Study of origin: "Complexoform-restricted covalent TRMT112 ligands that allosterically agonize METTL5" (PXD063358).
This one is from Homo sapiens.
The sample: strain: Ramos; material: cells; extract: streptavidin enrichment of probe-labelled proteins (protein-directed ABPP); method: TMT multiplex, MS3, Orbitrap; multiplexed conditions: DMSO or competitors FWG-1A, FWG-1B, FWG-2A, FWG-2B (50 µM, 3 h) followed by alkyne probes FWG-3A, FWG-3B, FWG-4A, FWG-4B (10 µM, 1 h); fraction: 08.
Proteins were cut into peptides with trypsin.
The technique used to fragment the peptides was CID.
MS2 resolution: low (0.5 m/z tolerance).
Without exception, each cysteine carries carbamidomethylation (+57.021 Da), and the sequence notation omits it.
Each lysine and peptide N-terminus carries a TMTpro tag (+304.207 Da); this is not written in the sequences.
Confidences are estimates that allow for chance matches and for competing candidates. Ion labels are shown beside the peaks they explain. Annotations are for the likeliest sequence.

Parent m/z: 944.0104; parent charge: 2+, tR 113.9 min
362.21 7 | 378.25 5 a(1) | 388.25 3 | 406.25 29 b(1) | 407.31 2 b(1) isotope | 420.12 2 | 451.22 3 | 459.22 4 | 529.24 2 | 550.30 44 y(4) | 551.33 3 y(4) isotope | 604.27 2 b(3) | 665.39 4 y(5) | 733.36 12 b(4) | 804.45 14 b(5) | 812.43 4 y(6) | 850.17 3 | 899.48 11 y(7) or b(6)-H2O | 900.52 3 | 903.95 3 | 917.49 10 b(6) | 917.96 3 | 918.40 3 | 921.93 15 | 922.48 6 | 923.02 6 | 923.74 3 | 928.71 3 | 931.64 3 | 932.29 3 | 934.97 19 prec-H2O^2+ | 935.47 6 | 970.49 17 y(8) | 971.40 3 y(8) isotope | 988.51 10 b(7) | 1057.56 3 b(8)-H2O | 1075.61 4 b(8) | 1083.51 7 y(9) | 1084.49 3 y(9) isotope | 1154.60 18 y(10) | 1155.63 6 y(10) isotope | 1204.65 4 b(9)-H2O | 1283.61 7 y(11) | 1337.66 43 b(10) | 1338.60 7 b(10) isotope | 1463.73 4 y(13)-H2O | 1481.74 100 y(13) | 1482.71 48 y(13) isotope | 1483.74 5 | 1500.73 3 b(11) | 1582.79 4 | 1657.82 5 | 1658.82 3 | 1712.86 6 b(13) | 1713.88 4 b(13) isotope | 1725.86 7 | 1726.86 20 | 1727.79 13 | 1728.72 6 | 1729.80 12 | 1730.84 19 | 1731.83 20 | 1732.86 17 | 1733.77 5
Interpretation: TPTEALASFDYIVR - near certain
Modified residues: only the fixed ones
Formula: C80[13C]7H136N18[15N]2O26
Error: -2.5 ppm
Matched intensity: 68%
Bonds covered: 11 of 13
From protein: Prostaglandin E synthase 2 (PTGES2, Q9H7Z7)
Protein positions: 253-266
Taxon: Homo sapiens
Neutral mass: 1886.006 Da
Residues the ladder does not order: P2-T3, I12-V13